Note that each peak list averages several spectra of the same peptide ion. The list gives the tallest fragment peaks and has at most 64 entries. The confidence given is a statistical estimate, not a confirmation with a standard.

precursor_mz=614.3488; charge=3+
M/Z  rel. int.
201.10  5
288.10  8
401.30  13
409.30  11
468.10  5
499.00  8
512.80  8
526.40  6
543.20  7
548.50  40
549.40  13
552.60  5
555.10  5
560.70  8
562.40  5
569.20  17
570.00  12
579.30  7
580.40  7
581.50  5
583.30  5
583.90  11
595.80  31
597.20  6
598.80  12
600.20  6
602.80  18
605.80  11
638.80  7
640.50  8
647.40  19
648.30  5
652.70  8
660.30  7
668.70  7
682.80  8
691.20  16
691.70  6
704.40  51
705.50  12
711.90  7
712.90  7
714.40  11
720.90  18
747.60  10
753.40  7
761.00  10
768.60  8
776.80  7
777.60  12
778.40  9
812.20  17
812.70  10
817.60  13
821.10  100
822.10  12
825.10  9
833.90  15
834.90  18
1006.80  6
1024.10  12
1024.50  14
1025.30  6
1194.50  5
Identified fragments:
821.10 → y15 2+
704.40 → y6
548.50 → y4
647.40 → y5
720.90 → b14 2+
569.20 → b11 2+
691.20 → y13 2+
833.90 → b16 2+
1024.50 → b10
817.60 → y7
401.30 → y3
549.40 → y4 isotope
705.50 → y6 isotope
777.60 → b15 2+
409.30 → y7 2+
747.60 → y14 2+
825.10 → b16-H2O 2+
512.80 → b10 2+
640.50 → y12 2+
768.60 → b15-H2O 2+
288.10 → y2
711.90 → b14-H2O 2+
1025.30 → b10 isotope
1194.50 → b12
562.40 → b5
648.30 → y5 isotope
201.10 → b2
What it could be:
1. TVFLTGANGYLGVFILR [very high]
PTMs: none
Molecular formula: C88H137N21O22
Calculated mass: 1840.0247 Da
Bond coverage: 11 of 16
Source protein: L-2-aminoadipate reductase (lys1, P40976)
Position in protein: 1006-1022

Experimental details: Organism(s): Schizosaccharomyces pombe. MS/MS fragmentation: CID. The fragment scans are low resolution (about ±0.5 m/z).